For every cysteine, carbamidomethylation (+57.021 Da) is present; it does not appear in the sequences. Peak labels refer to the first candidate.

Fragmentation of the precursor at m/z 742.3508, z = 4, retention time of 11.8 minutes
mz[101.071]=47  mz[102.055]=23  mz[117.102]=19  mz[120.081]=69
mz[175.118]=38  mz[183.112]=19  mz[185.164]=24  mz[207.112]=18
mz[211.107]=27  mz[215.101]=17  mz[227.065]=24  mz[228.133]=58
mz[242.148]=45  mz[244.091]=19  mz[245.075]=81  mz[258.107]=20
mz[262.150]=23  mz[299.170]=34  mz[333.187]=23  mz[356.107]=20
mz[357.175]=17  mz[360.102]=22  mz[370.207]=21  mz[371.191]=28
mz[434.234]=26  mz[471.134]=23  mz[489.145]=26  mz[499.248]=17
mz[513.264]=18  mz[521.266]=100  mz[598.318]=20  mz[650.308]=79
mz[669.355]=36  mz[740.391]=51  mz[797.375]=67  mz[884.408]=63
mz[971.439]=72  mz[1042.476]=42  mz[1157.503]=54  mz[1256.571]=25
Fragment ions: 175.118 is y1, 262.150 is y2, 333.187 is y3, 434.234 is y4, 521.266 is y5, 650.308 is y6, 797.375 is y7, 884.408 is y8, 971.439 is y9, 1042.476 is y10, 1157.503 is y11, 1256.571 is y12, 228.133 is b2, 299.170 is b3, 370.207 is b4, 598.318 is b6, 669.355 is b7, 740.391 is b8, 211.107 is b2-NH3, 215.101 is internal VD, 227.065 is internal DE-H2O, 242.148 is internal LQ, 244.091 is internal QD, 245.075 is internal DE, 258.107 is internal DAA, 357.175 is internal LQD, 360.102 is internal DED, 371.191 is internal EIQ, 489.145 is internal DEDE, 101.071 is immonium Q, 102.055 is immonium E, 120.081 is immonium F
Call: VQAALDAALQDEDEIQVDASSFESTASR - 0.99
Mods: none | Backbone bonds with an ion: 18 of 27 | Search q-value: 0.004 | Protein match: Kinesin-like protein KIF3B (Kif3b, Q61771) | Measured neutral mass: 2965.374 Da

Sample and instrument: Sample origin: Mus musculus. Conditions of this sample: material: purified KIF3A/KIF3B/KAP3 protein complex; treatment: cross-linked with DSSO. Enzyme: trypsin. Fragment spectra were generated by HCD and measured on Q Exactive.